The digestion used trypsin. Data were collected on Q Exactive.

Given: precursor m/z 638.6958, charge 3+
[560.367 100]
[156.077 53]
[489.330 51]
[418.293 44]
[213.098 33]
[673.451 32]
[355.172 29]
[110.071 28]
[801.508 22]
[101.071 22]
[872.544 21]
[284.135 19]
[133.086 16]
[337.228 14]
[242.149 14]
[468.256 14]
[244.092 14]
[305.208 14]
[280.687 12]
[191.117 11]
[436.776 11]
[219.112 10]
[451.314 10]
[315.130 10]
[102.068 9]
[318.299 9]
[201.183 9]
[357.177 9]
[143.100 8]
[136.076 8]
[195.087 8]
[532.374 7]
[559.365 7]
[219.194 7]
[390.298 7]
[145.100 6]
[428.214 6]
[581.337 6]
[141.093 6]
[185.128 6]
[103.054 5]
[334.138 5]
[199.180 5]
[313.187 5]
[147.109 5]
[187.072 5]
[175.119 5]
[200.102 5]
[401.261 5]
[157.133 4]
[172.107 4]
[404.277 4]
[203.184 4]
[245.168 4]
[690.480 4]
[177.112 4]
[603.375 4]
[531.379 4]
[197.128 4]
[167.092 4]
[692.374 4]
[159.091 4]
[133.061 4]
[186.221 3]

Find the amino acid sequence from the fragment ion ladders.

Neutral precursor mass: 1913.066 Da, from m/z 638.6958 at charge 3+.

y-ion ladder, read starting at the C-terminus, from H2O plus a proton (19.018):
y1 156.077: +137.059 = H
y2 213.098: +57.021 = G
y3 284.135: +71.037 = A
y4 355.172: +71.037 = A
y5 468.256: +113.084 = L/I
y6 581.337: +113.081 = L/I
End of the y ladder to MH+: 1332.74 = a stretch that the mass alone does not identify

Starting from a proton (1.007), the b series reads from the N-terminus:
b1 418.293: +417.286 = L/I with the terminal +304.21
b2 489.330: +71.037 = A
b3 560.367: +71.037 = A
b4 673.451: +113.084 = L/I
b5 801.508: +128.057 = Q
b6 872.544: +71.036 = A

Given the precursor mass, the b ion at 872.544 and the y ion at 581.337 break bonds that are 461.20 apart: a stretch that the mass alone does not identify

So far the sequence reads [iTRAQ8plex]-LAALQA<gap 461.20>LLAAGH, with masses in place of the unread parts. Mass does not tell L from I, so L stands for either.

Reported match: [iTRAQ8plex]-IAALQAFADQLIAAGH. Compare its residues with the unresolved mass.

The gap of 461.20 is FADQ, calculated 461.191.
Total: 1913.068 Da calculated, 1913.066 Da from the precursor.

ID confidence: very strong
Fragment annotation: b3 at 560.367 | y1 at 156.077 | b2 at 489.330 | b1 at 418.293 | y2 at 213.098 | b4 at 673.451 | y4 at 355.172 | imm H at 110.071 | b5 at 801.508 | imm Q at 101.071 | b6 at 872.544 | y3 at 284.135 | int LQ at 242.149 | y5 at 468.256 | int DQ at 244.092 | whole tag at 305.208 | int AF-CO at 191.117 | int AF at 219.112 | int ADQ at 315.130 | int DQL at 357.177 | y2-H2O at 195.087 | a3 at 532.374 | a1 at 390.298 | int ADQL at 428.214 | y6 at 581.337 | int AL at 185.128 | int FAD at 334.138 | int ALQ at 313.187 | int AD at 187.072 | int QA at 200.102 | int AL-CO at 157.133 | int QA-CO at 172.107 | y7-NH3 at 692.374